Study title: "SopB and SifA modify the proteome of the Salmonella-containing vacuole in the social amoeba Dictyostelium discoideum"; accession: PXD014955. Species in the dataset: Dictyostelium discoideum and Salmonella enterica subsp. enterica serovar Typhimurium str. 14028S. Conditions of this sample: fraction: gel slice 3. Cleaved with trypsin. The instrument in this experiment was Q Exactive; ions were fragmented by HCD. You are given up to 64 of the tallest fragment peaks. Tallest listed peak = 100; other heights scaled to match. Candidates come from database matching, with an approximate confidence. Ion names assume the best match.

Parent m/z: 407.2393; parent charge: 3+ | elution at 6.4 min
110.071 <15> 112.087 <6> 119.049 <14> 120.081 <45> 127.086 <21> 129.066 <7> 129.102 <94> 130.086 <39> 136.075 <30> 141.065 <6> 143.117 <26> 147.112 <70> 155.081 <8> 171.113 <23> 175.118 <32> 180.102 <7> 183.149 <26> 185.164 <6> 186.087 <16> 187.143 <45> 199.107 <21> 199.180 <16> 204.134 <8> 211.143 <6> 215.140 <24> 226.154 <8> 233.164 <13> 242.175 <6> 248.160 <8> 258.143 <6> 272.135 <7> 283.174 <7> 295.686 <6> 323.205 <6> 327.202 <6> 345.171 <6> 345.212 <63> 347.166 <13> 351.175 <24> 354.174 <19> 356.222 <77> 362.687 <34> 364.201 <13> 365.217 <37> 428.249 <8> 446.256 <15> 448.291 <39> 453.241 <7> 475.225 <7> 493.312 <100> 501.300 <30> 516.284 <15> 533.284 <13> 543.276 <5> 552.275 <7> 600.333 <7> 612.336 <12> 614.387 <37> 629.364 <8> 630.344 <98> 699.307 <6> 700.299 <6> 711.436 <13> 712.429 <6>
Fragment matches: 147.112 [y1], 248.160 [y2], 345.212 [y3], 446.256 [y4], 533.284 [y5], 630.344 [y6], 364.201 [y7++], 226.154 [b2], 323.205 [b3], 493.312 [b5], 295.686 [b6++], 129.102 [y1-H2O], 130.086 [y1-NH3], 327.202 [y3-H2O], 428.249 [y4-H2O], 258.143 [y5-H2O++], 612.336 [y6-H2O], 365.217 [internal-PPIG]
Best match: KPPIGPPSTPTK
Certainty: high
Modified residues: none | Molecular formula: C56H94N14O16 | Precursor mass error: -0.9 ppm | Share of listed intensity explained: 43% | Bonds covered: 9 of 11 | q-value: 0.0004 | Taxon: Dictyostelium discoideum